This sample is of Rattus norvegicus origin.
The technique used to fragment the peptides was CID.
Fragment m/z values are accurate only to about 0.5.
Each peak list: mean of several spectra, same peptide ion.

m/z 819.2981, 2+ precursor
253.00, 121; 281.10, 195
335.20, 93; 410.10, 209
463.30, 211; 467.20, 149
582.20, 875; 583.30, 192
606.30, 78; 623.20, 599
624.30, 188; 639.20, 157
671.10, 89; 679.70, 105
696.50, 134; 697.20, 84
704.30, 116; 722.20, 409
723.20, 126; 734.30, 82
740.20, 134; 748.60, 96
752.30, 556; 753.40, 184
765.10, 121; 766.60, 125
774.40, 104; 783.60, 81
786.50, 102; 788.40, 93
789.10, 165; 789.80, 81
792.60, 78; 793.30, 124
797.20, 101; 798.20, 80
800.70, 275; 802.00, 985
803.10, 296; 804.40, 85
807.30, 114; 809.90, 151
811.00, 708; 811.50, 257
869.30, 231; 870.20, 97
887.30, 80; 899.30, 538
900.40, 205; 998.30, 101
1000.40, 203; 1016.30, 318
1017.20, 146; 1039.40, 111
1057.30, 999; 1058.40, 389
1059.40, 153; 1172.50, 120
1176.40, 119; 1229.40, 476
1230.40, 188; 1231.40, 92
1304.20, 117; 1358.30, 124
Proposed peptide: C(+39.99)HEGNGTFEC(+57.02)GAC(+57.02)R (near certain)
PTMs: cyclised carbamidomethylation on C1, carbamidomethylation on C10 and carbamidomethylation on C13
Theoretical neutral mass: 1636.5817 Da
Share of listed intensity explained: 42%
Protein match: Integrin beta-1 (Itgb1, P49134)
Protein positions: 478-491
Organism: Rattus norvegicus
Fragment annotation: 335.20 [y2], 463.30 [y4], 623.20 [y5], 752.30 [y6], 899.30 [y7], 1000.40 [y8], 1057.30 [y9], 281.10 [b2], 410.10 [b3], 467.20 [b4], 734.30 [y6-H2O], 1039.40 [y9-H2O], 722.20 [b7-NH3], 869.30 [b8-NH3], 998.30 [b9-NH3], 253.00 [a2], 624.30 [y5 iso1], 723.20 [b7-NH3 iso1], 753.40 [y6 iso1], 870.20 [b8-NH3 iso1], 900.40 [y7 iso1], 1058.40 [y9 iso1]